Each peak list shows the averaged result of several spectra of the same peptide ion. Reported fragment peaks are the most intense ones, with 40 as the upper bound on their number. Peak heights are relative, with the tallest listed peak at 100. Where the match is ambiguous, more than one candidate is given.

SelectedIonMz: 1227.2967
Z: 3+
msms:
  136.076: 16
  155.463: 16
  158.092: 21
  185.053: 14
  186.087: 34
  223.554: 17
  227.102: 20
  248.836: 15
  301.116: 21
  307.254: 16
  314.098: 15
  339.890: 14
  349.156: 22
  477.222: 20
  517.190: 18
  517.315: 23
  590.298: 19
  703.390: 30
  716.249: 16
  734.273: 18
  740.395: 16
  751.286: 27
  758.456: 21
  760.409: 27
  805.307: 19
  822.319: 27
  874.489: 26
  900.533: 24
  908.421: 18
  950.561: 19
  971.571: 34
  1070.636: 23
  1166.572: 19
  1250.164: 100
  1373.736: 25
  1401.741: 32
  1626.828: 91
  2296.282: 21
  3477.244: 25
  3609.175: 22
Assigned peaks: 517.315 -> y4, 758.456 -> y6 +LQ, 900.533 -> y8 +AA, 971.571 -> y9 +A, 1070.636 -> y10 +V, 1626.828 -> y15, 1250.164 -> y25++, 186.087 -> b2 +NA, 301.116 -> b3 +D, 517.190 -> b5 +SE, 751.286 -> b7 +YA, 822.319 -> b8 +A, 734.273 -> b7-NH3, 805.307 -> b8-NH3, 158.092 -> a2, 227.102 -> int. PE, 349.156 -> int. PGGH, 477.222 -> int. PGGHGA, 136.076 -> Imm-Y
First choice: NADSEYAAIFVPGGHGALIGLPESQDVAAALQWAIK
ID confidence: 90%
Alternative assignments: none in contention
PTMs: none | Calculated mass: 3678.8682 Da | Explained intensity: 58% | Stretches of unproven order: N1-A2, S4-E5, Y6-A7, I9-V11, P12-L21, P22-D26, L31-Q32, W33-K36

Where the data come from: Derived from Escherichia coli. Precursors were fragmented using HCD.